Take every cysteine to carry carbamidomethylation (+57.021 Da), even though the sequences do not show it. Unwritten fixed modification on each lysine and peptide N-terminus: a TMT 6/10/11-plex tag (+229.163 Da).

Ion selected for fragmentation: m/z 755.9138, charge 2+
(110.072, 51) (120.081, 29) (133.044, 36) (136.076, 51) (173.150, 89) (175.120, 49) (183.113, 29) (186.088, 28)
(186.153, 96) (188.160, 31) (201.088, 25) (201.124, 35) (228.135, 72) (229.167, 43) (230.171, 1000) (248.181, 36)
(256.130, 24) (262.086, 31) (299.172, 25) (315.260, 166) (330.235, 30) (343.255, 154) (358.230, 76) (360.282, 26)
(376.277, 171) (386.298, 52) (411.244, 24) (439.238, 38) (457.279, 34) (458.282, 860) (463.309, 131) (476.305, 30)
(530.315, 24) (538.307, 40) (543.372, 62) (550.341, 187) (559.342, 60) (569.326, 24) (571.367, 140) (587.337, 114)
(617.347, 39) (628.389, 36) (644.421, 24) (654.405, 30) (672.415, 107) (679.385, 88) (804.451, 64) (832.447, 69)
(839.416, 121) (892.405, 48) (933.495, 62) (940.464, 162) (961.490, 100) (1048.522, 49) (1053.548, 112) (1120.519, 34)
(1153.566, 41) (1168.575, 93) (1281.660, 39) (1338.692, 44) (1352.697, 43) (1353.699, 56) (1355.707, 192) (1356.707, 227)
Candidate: LN(deam)ITCESSK - 0.99
Mods: deamidation on N2
Formula: C58[13C]8H113N13[15N]2O22S
Calculated monoisotopic mass: 1509.8114 Da
Error: +1.1 ppm
Intensity explained: 66%
Bonds covered: 8 of 8
Order not fixed by the main ion series: none
Identified fragments:
133.044 imm C(cam)
230.171 intact tag
262.086 internal TC
315.260 a1
343.255 b1
376.277 y1
458.282 b2
463.309 y2
543.372 a3
550.341 y3
571.367 b3
644.421 a4
654.405 b4-H2O
672.415 b4
679.385 y4
804.451 a5
832.447 b5
839.416 y5
933.495 a6
940.464 y6
961.490 b6
1048.522 b7
1053.548 y7
1168.575 y8

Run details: The sample is from Mus musculus. The study examines signaling changes underlying beta-cell dysfunction in obese diabetic db/db mice and their recovery toward a normal phenotype when moved from a hyperglycemic to a euglycemic environment. Pancreatic islets from db/db and wild-type mice were profiled by TMT-based quantitative phosphoproteomics and sialylated N-glycopeptide proteomics. The sample: strain: C57BL/6J; material: pancreatic islets.